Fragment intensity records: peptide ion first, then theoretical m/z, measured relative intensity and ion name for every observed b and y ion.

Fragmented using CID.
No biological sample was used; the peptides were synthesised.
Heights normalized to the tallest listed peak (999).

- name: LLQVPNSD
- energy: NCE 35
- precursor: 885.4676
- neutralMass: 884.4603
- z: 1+
| m/z | intensity | ion |
| --- | --- | --- |
| 355.234 | 110 | b(3) |
| 432.173 | 999 | y(4) |
| 454.302 | 260 | b(4) |
| 531.241 | 170 | y(5) |
| 551.355 | 30 | b(5) |
| 659.299 | 130 | y(6) |
| 665.398 | 60 | b(6) |
| 752.430 | 330 | b(7) |
| 772.384 | 40 | y(7) |

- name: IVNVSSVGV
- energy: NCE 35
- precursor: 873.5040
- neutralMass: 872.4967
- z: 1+
| m/z | intensity | ion |
| --- | --- | --- |
| 327.203 | 27 | b(3) |
| 426.271 | 81 | b(4) |
| 448.240 | 27 | y(5) |
| 513.303 | 81 | b(5) |
| 547.309 | 40 | y(6) |
| 600.335 | 175 | b(6) |
| 661.352 | 67 | y(7) |
| 699.404 | 945 | b(7) |
| 756.425 | 999 | b(8) |

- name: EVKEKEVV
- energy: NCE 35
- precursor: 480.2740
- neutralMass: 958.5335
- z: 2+
| m/z | intensity | ion |
| --- | --- | --- |
| 217.155 | 123 | y(2) |
| 229.118 | 88 | b(2) |
| 243.632 | 315 | b(4)²⁺ |
| 302.171 | 18 | y(5)²⁺ |
| 307.679 | 193 | b(5)²⁺ |
| 346.197 | 35 | y(3) |
| 357.213 | 210 | b(3) |
| 366.219 | 280 | y(6)²⁺ |
| 372.200 | 70 | b(6)²⁺ |
| 415.753 | 999 | y(7)²⁺ |
| 421.735 | 806 | b(7)²⁺ |
| 474.292 | 105 | y(4) |
| 486.256 | 70 | b(4) |
| 603.335 | 193 | y(5) |
| 614.351 | 228 | b(5) |
| 731.430 | 280 | y(6) |
| 743.393 | 70 | b(6) |
| 830.498 | 70 | y(7) |
| 842.462 | 123 | b(7) |